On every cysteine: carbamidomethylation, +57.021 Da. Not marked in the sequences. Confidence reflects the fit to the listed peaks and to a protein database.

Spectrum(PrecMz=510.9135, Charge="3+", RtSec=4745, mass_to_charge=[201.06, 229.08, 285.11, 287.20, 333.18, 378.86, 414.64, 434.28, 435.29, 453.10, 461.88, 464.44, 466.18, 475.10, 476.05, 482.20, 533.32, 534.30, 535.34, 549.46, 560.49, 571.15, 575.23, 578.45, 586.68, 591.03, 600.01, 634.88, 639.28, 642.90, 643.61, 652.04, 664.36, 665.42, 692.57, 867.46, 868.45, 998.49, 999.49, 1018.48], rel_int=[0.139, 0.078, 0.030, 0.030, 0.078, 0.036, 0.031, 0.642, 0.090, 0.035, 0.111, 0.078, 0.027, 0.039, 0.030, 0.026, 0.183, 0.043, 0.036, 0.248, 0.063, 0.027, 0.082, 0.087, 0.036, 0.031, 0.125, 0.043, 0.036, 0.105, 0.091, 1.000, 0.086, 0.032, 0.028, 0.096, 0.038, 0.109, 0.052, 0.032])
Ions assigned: {"y3 +GKE": 333.18, "y4 +T": 434.28, "y5 +V": 533.32, "y6 +M": 664.36, "y9 +PEQ": 1018.48, "y10++ +H": 578.45, "y11++ +F": 652.04, "b2 +DL": 229.08, "b7": 867.46, "b8 +M": 998.49, "b9++ +V": 549.46, "b10++ +T": 600.01, "b12++ +GK": 692.57, "y11-H2O++": 642.90, "a2": 201.06, "y4 isotope": 435.29, "y5 isotope": 534.30, "y6 isotope": 665.42, "b7 isotope": 868.45, "b8 isotope": 999.49}
Suggested sequence: DLFHPEQMVTGKE (confident)
Formula: C67H103N17O22S
Theoretical neutral mass: 1529.7184 Da
Matched intensity: 78%
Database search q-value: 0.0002
Source protein: Tubulin alpha-1 chain (nda2, P04688)
Stretches of unproven order: D1-L2, P5-Q7, G11-K12

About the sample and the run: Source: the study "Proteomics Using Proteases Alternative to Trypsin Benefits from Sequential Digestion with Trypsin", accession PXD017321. Sample origin: Schizosaccharomyces pombe OY26. Cells lysed in RIPA with protease inhibitors, short in-gel run on 4-12% Bis-Tris gel, reduction/alkylation, in-gel digestion (AspN or GluC, 16 h), C18 StageTip desalting; nanoLC C18 110 min gradient, Orbitrap Elite, top-20 CID in ion trap. Experimental condition: strain: oy26; material: whole cell lysate; extract: in-gel digest with AspN. Protease used: Asp-N. Instrument = LTQ Orbitrap Elite; fragmentation = CID. Low-resolution MS/MS; allow 0.5 m/z on fragment masses.